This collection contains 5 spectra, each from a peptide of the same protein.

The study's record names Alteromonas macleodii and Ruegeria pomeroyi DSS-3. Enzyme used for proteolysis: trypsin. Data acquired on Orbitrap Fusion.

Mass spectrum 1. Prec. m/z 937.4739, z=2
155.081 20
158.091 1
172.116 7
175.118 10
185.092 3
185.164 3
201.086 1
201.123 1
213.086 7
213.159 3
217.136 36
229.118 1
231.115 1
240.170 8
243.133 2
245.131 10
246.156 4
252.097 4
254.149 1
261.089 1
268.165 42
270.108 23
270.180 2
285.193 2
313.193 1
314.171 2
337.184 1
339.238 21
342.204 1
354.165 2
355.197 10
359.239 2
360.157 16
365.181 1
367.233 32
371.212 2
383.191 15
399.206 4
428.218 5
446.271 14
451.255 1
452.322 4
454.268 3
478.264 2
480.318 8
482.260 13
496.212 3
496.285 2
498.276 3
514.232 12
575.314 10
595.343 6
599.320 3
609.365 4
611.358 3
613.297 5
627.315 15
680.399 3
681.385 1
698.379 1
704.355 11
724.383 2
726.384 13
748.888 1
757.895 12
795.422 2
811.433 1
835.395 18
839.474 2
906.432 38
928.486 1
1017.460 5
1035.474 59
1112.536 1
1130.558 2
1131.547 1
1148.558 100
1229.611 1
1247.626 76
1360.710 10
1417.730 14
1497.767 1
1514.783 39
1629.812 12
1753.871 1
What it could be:
* MIDPGLVIEAMEESLAR - 0.99
Fragment annotation:
ion	m/z
y(10)	1148.558
y(11)	1247.626
y(9)	1035.474
int. PGL	268.165
y(14)	1514.783
y(8)	906.432
a(2)	217.136
int. PGLV	367.233
int. DPG	270.108
int. PG	155.081
y(7)	835.395
b(3)	360.157
int. IDPG	383.191
b(6)	627.315
y(13)	1417.730
y(4)	446.271
b(7)	726.384
y(14)^2+	757.895
b(5)	514.232
y(15)	1629.812
y(6)	704.355
y(5)	575.314
y(12)	1360.710
y(1)	175.118
b(2)	245.131
int. PGLVI	480.318
int. DP	213.086
y(9)-H2O	1017.460
y(2)	246.156
a(6)	599.320
int. LV-CO	185.164
int. LV	213.159
int. DP-CO	185.092
b(8)	839.474
y(3)	359.239
int. GLV	270.180
y(10)-H2O	1130.558
int. IEA	314.171
int. IE	243.133
int. EA	201.086
int. ID	229.118
y(11)-H2O	1229.611
y(14)-H2O^2+	748.888
y(14)-NH3	1497.767
int. ME	261.089
int. SL	201.123
y(1)-NH3	158.091

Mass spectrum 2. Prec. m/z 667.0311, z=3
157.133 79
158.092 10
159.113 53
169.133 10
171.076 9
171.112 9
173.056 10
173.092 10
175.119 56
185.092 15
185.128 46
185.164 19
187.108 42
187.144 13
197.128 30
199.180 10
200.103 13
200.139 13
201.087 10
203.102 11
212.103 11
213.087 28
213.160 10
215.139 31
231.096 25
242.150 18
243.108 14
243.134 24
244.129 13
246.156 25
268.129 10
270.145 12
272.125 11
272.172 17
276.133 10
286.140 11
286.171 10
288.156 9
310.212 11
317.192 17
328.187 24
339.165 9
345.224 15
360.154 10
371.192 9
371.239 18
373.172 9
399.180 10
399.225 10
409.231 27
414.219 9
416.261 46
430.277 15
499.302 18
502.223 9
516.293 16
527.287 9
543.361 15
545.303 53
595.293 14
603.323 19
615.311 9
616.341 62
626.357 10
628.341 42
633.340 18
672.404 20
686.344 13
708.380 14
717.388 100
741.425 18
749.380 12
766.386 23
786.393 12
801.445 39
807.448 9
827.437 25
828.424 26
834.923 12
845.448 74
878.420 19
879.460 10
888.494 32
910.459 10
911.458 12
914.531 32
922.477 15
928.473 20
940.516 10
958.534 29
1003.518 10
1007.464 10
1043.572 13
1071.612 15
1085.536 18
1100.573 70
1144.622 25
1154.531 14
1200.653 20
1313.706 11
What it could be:
* AITSANQLELLQTAEAVAR - 0.99
Fragment annotation:
ion	m/z
y(7)	717.388
a(2)	157.133
y(8)	845.448
y(6)	616.341
y(1)	175.119
y(5)	545.303
b(2)	185.128
y(4)	416.261
y(9)	958.534
y(8)-NH3	828.424
y(2)	246.156
y(8)-H2O	827.437
y(11)	1200.653
b(9)	928.473
int. AVA	242.150
y(10)	1071.612
y(3)	345.224
b(7)	686.344
int. AEA	272.125
y(1)-NH3	158.092
b(9)-H2O	910.459
y(9)-H2O	940.516
int. TAEA	373.172
int. QLE	371.192
y(8)-H2O^2+	414.219
y(5)-H2O	527.287
Probable co-eluting peptide: LTIPSTANLYDVLADHPR, charge 3, m/z 666.02; its peaks: b(2) 215.139, y(2) 272.172, y(3) 409.231, y(5) 595.293, y(6) 708.380, y(7) 807.448, y(8) 922.477, y(9) 1085.536

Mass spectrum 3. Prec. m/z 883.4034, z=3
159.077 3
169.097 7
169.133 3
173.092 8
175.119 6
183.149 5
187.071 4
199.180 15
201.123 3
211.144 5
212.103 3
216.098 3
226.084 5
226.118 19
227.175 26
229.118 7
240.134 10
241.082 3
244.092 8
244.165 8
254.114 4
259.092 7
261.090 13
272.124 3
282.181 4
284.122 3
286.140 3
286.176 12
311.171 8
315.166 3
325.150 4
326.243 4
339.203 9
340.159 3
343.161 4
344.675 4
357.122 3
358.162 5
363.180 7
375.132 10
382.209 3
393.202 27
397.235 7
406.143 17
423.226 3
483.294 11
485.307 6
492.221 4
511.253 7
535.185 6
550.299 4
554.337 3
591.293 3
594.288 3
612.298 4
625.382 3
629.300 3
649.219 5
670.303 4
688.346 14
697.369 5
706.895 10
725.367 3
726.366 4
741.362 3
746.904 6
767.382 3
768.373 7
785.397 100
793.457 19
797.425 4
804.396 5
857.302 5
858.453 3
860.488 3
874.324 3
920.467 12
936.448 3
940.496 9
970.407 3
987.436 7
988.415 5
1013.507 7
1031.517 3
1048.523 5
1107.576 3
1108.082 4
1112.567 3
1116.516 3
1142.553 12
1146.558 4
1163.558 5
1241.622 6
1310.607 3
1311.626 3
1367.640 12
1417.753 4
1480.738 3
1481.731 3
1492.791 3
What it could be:
* (pyro)-QYMENPQIGDTFVEEVPPVEMGR - 0.99
Fragment annotation:
ion	m/z
y(7)	785.397
y(7)^2+	393.202
b(3)	406.143
y(6)	688.346
y(10)	1142.553
int. MEN	375.132
int. PQI	339.203
int. PQIGD	511.253
y(9)	1013.507
y(3)	363.180
y(7)-NH3	768.373
y(1)	175.119
b(4)	535.185
y(11)	1241.622
int. VEE	358.162
b(7)-NH3	857.302
y(4)	492.221
y(6)^2+	344.675
int. PQIGDT	612.298
int. NPQ	340.159
int. EVPP	423.226
b(8)-NH3	970.407
y(5)	591.293
y(7)-H2O	767.382
int. MEN-H2O	357.122
int. IGD	286.140

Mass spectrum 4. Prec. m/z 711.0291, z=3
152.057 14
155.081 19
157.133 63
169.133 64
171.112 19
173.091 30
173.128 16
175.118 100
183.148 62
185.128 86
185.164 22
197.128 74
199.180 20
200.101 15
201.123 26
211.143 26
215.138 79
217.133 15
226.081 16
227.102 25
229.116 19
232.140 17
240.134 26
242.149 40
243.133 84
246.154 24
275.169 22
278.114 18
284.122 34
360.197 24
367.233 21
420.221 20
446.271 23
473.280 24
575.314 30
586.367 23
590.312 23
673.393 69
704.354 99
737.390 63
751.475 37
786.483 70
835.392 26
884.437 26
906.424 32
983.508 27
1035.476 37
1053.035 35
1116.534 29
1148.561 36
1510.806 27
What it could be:
* EKMIDPGLVIEAMEESLAR - 0.99
Fragment annotation:
ion	m/z
y(1)	175.118
y(6)	704.354
y(9)	1035.476
y(10)	1148.561
y(8)	906.424
y(5)	575.314
b(9)	983.508
b(8)	884.437
y(7)	835.392
b(2)-H2O	240.134
y(2)	246.154
y(4)	446.271
int. PGLV	367.233

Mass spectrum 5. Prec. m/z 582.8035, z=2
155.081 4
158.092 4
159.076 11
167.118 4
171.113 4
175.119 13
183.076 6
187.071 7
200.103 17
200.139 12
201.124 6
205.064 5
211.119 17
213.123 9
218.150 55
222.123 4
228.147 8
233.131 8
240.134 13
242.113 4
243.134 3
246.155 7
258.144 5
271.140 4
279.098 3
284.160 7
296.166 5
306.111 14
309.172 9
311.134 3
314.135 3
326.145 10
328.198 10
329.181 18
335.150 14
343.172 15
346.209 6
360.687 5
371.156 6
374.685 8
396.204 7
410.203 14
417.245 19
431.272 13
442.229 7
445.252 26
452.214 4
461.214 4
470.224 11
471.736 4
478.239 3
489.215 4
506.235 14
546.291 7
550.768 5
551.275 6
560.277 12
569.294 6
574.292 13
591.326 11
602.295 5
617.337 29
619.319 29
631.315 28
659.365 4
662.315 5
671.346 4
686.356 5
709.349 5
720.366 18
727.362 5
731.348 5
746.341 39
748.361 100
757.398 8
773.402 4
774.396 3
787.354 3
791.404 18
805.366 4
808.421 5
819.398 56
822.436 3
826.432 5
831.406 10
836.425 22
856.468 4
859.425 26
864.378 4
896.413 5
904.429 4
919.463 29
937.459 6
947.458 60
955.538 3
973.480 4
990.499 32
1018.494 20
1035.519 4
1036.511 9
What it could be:
* ARDYLEAQAK - 0.99
Fragment annotation:
ion	m/z
b(6)	748.361
b(8)	947.458
b(7)	819.398
y(2)	218.150
a(9)	990.499
a(8)	919.463
b(5)	619.319
b(9)	1018.494
y(4)	417.245
a(7)	791.404
a(6)	720.366
y(3)-NH3	329.181
int. AQ	200.103
b(2)-NH3	211.119
b(3)	343.172
b(4)	506.235
b(7)^2+	410.203
prec-NH3^2+	574.292
y(2)-H2O	200.139
a(5)	591.326
y(3)-H2O	328.198
b(3)-NH3	326.145
b(6)^2+	374.685
b(2)	228.147
y(5)	546.291
int. LEAQ	442.229
y(3)	346.209
y(8)	937.459
y(2)-NH3	201.124
b(5)-NH3	602.295
int. AQA	271.140
y(6)	659.365
y(7)	822.436
int. LE	243.134
a(4)	478.239
int. DY	279.098

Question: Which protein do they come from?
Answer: Transcription termination/antitermination protein NusA (nusA, Q5LWL2, Ruegeria pomeroyi).

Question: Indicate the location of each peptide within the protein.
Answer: AITSANQLELLQTAEAVAR (2-20), EKMIDPGLVIEAMEESLAR (21-39), MIDPGLVIEAMEESLAR (23-39), QYMENPQIGDTFVEEVPPVEMGR (90-112), ARDYLEAQAK (417-426).

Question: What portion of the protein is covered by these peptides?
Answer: 71 of 541 residues; coverage 13%.